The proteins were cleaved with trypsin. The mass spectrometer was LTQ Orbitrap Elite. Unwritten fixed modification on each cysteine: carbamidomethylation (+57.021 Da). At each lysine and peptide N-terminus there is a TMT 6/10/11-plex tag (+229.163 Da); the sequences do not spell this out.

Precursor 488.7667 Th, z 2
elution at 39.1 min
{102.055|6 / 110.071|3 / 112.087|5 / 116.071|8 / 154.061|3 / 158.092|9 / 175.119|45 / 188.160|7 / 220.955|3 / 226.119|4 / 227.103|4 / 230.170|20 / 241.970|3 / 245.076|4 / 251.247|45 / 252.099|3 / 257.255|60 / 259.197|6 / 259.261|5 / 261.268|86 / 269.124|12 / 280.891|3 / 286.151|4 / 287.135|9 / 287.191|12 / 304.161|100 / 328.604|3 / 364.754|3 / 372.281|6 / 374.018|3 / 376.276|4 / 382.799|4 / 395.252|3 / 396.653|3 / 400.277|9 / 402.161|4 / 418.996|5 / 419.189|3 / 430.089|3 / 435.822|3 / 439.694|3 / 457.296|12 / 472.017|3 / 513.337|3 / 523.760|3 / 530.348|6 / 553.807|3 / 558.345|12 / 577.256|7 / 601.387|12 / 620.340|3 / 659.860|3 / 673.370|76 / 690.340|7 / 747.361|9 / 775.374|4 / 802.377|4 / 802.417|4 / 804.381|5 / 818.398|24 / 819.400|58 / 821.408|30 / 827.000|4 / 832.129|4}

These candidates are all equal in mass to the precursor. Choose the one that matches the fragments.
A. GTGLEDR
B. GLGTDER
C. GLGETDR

B, GLGTDER. The b and y ion matches total 6 for A, 11 for B and 7 for C.

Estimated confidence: firm, 99%
Peaks accounted for: imm E (102.055) | imm R-NH3 (112.087) | y1-NH3 (158.092) | y1 (175.119) | tag ion (230.170) | a1 (259.197) | y2-H2O (286.151) | y2-NH3 (287.135) | b1 (287.191) | y2 (304.161) | a2 (372.281) | b2 (400.277) | y3-NH3 (402.161) | y3 (419.189) | b3 (457.296) | a4 (530.348) | b4 (558.345) | y5 (577.256) | b5 (673.370) | y6 (690.340) | b6 (802.417)